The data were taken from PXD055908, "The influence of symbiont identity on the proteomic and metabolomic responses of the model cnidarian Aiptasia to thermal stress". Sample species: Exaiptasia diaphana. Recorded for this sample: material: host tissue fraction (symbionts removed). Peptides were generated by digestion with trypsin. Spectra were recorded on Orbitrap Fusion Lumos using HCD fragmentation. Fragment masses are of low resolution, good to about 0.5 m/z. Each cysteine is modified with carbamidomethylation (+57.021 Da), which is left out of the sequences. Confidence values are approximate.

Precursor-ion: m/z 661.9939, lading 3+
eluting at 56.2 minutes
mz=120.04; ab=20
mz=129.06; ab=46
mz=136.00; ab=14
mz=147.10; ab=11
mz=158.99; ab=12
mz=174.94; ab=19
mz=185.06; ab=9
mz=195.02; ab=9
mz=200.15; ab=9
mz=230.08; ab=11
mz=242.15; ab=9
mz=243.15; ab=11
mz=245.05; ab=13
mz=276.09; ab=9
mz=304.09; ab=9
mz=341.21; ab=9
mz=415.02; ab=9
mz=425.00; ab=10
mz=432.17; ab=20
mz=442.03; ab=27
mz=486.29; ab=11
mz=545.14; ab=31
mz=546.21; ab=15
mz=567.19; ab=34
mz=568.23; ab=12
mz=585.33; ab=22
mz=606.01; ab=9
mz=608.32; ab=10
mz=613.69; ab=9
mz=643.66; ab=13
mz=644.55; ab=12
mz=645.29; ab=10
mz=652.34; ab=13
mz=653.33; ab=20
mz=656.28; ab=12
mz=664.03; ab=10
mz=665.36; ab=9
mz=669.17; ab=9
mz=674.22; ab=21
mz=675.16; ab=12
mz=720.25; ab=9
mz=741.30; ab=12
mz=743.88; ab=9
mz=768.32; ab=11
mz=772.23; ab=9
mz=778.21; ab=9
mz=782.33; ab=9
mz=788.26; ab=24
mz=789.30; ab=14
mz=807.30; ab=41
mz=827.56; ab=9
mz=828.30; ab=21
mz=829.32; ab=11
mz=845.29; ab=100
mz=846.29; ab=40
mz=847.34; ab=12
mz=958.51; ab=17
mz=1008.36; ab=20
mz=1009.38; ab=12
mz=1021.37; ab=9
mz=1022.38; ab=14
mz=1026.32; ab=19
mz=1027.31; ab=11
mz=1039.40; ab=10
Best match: EDLKVPDNDLGNEIQER (prob. 99%)
Elemental formula: C82H134N24O33 | Precursor mass error: +2.7 ppm | Matched intensity: 47% | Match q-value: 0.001 | Species: Exaiptasia diaphana | Neutral mass: 1982.960 Da
Ion assignments: 174.94: y1 | 304.09: y2 | 432.17: y3 | 545.14: y4 | 674.22: y5 | 788.26: y6 | 845.29: y7 | 958.51: y8 | 245.05: b2 | 486.29: b4 | 1026.32: b9 | 720.25: b13++ | 828.30: y7-NH3 | 567.19: b5-H2O | 585.33: b5 or y10-H2O++ | 546.21: y4 iso1 | 568.23: b5-H2O iso1 | 675.16: y5 iso1 | 789.30: y6 iso1 | 829.32: y7-NH3 iso1 | 846.29: y7 iso1 | 1027.31: b9 iso1